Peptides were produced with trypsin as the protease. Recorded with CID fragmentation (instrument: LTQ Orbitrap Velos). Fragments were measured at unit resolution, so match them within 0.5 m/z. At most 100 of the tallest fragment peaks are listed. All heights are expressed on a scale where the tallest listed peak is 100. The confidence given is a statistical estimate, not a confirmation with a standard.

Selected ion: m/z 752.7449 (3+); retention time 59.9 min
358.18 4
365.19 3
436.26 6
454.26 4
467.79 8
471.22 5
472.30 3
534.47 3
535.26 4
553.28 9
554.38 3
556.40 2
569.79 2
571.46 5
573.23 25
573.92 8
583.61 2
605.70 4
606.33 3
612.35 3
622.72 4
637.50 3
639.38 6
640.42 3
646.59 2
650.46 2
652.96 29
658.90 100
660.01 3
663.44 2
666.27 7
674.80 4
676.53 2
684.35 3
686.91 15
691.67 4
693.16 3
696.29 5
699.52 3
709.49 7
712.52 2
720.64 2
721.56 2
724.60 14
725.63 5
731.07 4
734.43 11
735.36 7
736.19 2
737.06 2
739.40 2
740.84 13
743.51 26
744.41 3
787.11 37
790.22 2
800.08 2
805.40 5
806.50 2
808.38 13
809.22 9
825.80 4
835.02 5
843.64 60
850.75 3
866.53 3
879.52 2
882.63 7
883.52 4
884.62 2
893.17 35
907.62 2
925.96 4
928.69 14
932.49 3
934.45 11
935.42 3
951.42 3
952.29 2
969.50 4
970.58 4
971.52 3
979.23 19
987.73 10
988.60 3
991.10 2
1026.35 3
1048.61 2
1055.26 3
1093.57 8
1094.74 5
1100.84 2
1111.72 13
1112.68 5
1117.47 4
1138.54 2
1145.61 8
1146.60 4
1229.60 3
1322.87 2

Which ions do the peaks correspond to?
709.49 -> y_6, 934.45 -> y_8, 467.79 -> y_8++, 1048.61 -> y_9, 1145.61 -> y_10, 573.23 -> y_10++, 686.91 -> y_12++, 787.11 -> y_14++, 843.64 -> y_15++, 893.17 -> y_16++, 928.69 -> y_17++, 979.23 -> y_18++, 571.46 -> b_6, 684.35 -> b_7, 1111.72 -> b_11, 1322.87 -> b_13, 734.43 -> y_13-H2O++, 553.28 -> b_6-H2O, 652.96 -> b_13-H2O++, 743.51 -> y_13++ or a_8, 554.38 -> b_6-H2O iso1, 935.42 -> y_8 iso1, 1112.68 -> b_11 iso1, 1146.60 -> y_10 iso1

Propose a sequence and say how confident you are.
EGLTAVISLKVPNPQFEGQTK
Est. probability: 99%

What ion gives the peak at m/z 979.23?
The ion y_18++ accounts for m/z 979.23: the last 18 residues (TAVISLKVPNPQFEGQTK), charge 2+.

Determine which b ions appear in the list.
b6, b7, b11 and b13.

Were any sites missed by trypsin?
Cleavage did not occur after K10; the total is 1.